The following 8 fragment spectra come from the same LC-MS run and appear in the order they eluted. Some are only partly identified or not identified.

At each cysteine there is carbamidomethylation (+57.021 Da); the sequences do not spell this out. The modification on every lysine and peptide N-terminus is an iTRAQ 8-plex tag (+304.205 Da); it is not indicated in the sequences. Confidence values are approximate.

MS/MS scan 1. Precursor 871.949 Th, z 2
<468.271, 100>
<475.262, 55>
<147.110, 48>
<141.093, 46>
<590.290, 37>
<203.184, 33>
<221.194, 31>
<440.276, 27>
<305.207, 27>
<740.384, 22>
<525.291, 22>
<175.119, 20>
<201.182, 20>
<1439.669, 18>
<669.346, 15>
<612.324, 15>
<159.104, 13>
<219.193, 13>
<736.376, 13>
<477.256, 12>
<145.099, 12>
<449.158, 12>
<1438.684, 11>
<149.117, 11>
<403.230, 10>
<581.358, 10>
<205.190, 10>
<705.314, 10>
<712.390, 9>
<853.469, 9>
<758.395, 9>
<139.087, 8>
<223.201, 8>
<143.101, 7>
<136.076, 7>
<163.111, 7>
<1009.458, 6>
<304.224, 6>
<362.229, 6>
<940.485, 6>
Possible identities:
#1 STGGSPITGYDVER: 50%
#2 YICQAVNNAGTAR selected as M+1: 15%
Another sequence also explains some of the peaks.
Peak identities, assuming the first: 175.119 y1, 403.230 y3, 136.076 immonium Y

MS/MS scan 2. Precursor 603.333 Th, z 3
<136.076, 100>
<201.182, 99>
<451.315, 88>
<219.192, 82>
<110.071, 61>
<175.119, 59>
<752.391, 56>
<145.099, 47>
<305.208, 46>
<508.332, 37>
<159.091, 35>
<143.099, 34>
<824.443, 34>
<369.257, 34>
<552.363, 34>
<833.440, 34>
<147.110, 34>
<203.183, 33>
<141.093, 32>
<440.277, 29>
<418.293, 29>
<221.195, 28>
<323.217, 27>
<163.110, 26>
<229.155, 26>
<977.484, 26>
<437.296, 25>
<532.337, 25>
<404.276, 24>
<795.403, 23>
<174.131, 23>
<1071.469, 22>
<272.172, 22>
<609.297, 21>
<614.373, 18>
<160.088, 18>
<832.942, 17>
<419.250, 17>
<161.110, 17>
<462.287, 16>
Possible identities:
#1 KGEFETGFER: 50%
Peak identities: 175.119 y1, 609.297 y5, 1071.469 y9, 369.257 b1++, 462.287 b3++

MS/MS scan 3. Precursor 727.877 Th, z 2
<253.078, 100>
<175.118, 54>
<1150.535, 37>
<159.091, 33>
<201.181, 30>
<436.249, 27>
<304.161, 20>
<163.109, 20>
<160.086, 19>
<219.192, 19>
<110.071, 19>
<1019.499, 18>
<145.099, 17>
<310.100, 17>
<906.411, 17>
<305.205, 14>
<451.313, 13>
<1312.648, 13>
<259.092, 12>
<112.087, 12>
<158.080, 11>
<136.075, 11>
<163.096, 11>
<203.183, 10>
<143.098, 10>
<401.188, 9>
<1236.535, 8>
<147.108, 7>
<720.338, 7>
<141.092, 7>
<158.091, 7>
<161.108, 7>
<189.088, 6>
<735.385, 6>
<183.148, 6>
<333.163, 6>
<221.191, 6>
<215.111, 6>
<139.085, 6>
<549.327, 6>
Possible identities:
#1 MLGELSSEER: 80%
Peak identities: 175.118 y1, 304.161 y2, 720.338 y6, 906.411 y8, 1019.499 y9, 436.249 b1, 549.327 b2, 735.385 b4, 158.091 y1-NH3, 112.087 immonium R-NH3

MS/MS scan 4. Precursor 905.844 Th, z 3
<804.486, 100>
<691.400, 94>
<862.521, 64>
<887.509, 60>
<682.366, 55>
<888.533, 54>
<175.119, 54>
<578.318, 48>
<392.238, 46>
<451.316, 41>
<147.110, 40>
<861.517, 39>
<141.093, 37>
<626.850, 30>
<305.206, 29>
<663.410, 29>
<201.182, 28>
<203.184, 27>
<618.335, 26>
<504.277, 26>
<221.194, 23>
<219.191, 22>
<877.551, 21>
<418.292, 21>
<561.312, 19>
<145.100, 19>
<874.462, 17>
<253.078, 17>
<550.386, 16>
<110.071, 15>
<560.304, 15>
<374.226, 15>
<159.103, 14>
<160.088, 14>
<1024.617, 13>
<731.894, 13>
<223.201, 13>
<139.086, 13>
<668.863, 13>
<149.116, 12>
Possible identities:
#1 RGVVFEENQVAGTPMFVVK: 90%
Monoisotopic mass: 2714.5039 Da
Peak identities: 451.316 y1, 550.386 y2, 1024.617 y6, 561.312 b7++, 618.335 b8++, 682.366 b9++, 731.894 b10++

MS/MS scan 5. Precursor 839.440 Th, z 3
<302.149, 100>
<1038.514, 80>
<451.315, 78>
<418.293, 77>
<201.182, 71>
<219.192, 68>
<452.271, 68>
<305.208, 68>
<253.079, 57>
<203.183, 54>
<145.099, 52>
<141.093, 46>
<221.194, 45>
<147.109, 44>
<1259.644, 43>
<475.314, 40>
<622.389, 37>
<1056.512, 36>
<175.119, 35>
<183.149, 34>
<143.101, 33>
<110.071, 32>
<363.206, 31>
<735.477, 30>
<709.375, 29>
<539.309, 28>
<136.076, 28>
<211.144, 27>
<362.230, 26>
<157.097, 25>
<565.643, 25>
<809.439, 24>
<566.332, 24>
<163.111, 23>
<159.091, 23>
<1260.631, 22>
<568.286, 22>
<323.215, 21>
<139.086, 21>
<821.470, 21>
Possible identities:
#1 FSPSNSNPIIVSCGWDK: 90%
Monoisotopic mass: 2515.2991 Da
Peak identities: 451.315 y1, 809.439 y4, 1056.512 y6, 539.309 b2, 1038.514 b7, 159.091 immonium W

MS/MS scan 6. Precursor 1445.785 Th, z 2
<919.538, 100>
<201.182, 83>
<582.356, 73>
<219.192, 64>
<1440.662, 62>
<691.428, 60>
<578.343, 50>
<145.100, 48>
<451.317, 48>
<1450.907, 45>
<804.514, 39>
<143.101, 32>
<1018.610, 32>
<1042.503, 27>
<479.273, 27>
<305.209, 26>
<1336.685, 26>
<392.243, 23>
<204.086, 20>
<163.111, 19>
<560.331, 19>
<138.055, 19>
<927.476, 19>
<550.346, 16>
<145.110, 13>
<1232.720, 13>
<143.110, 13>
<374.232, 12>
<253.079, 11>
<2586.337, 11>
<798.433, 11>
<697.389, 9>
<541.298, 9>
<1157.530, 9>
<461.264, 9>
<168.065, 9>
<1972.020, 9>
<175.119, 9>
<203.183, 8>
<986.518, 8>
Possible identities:
#1 SSVLLDVKPWDDETDMK: 99%
Monoisotopic mass: 2889.5562 Da
Peak identities: 451.317 y1, 582.356 y2, 697.389 y3, 798.433 y4, 927.476 y5, 1042.503 y6, 1157.530 y7, 1440.662 y9, 1972.020 y11, 986.518 y11++, 392.243 b1, 479.273 b2, 578.343 b3, 691.428 b4, 804.514 b5, 919.538 b6, 1018.610 b7, 1450.907 b8, 461.264 b2-H2O, 560.331 b3-H2O, 550.346 a3

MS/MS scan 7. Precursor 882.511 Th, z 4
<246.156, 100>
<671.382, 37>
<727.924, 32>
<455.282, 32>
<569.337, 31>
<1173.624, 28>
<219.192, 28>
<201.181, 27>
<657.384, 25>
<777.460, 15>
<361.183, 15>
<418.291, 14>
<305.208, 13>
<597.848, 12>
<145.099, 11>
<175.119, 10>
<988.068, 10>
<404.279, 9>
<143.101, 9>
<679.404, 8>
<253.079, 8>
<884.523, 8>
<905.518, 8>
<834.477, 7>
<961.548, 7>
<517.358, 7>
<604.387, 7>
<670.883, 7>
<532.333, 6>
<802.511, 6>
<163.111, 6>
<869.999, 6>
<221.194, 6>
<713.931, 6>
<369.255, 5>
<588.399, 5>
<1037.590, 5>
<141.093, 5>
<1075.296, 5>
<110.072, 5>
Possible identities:
#1 KGDIDGFLVGGAALKPDFVQIINAR: 98%
Monoisotopic mass: 3526.0440 Da
Peak identities: 175.119 y1, 246.156 y2, 369.255 b1++, 455.282 b3++, 569.337 b5++, 597.848 b6++, 671.382 b7++, 727.924 b8++, 777.460 b9++, 834.477 b11++, 869.999 b12++, 905.518 b13++

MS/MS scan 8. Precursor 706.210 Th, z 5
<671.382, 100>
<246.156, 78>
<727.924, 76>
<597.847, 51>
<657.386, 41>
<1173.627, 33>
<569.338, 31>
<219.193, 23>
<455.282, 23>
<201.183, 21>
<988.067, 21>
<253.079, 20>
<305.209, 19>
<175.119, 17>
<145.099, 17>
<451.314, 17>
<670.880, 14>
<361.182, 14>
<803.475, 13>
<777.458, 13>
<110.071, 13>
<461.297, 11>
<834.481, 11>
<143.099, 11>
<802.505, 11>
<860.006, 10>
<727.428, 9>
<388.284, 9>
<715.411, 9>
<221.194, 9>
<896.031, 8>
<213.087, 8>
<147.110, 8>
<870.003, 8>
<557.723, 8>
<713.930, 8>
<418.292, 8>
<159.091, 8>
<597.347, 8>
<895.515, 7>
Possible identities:
#1 KGDIDGFLVGGAALKPDFVQIINAR: 90%
Monoisotopic mass: 3526.0440 Da
Peak identities: 175.119 y1, 246.156 y2, 455.282 b3++, 569.338 b5++, 597.847 b6++, 671.382 b7++, 727.924 b8++, 777.458 b9++, 834.481 b11++, 870.003 b12++, 213.087 int(PD)

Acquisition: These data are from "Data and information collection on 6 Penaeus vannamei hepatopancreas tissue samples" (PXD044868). Organism of origin: Penaeus vannamei. Digestion of the proteins employed trypsin. Source instrument: Q Exactive HF.